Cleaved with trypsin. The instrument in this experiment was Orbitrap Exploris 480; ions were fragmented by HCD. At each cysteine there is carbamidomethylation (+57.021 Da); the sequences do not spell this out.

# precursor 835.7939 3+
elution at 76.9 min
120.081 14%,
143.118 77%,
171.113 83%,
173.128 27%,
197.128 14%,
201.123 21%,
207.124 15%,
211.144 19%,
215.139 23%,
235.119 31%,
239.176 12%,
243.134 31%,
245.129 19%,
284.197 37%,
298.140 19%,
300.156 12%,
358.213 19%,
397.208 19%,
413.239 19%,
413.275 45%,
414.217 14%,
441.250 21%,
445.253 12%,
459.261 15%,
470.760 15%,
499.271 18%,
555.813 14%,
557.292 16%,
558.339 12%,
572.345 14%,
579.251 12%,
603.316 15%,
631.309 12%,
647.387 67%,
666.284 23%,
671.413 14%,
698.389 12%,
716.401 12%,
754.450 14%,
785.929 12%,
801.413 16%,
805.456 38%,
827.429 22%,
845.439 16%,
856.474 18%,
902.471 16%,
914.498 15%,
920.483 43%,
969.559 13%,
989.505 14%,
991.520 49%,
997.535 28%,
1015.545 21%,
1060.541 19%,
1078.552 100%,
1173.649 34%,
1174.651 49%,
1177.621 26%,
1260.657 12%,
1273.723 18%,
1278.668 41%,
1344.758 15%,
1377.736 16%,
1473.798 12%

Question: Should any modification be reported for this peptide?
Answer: None to report.

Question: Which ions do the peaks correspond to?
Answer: 413.275 is y4, 647.387 is y6, 805.456 is y8, 920.483 is y9, 991.520 is y10, 1078.552 is y11, 1177.621 is y12, 1278.668 is y13, 1377.736 is y14, 171.113 is b2, 284.197 is b3, 413.239 is b4, 557.292 is b6, 801.413 is b8, 914.498 is b9, 1015.545 is b10, 902.471 is y9-H2O, 1060.541 is y11-H2O, 1260.657 is y13-H2O, 997.535 is b10-H2O, 143.118 is a2, 173.128 is internal-VT-CO, 197.128 is internal-IT-H2O, 201.123 is internal-VT, 207.124 is internal-PH-CO, 211.144 is internal-PI, 215.139 is internal-IT, 235.119 is internal-PH, 243.134 is internal-IE, 245.129 is internal-PF, 300.156 is internal-IEG, 358.213 is internal-PFI, 445.253 is internal-PHPI, 459.261 is internal-PFIT, 558.339 is internal-PHPII, 572.345 is internal-PFITL, 671.413 is internal-PFITLV, 120.081 is Imm-F

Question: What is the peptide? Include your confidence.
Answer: AVIEGSPFITLVTVSADGTPHPIIA
Probability: 99%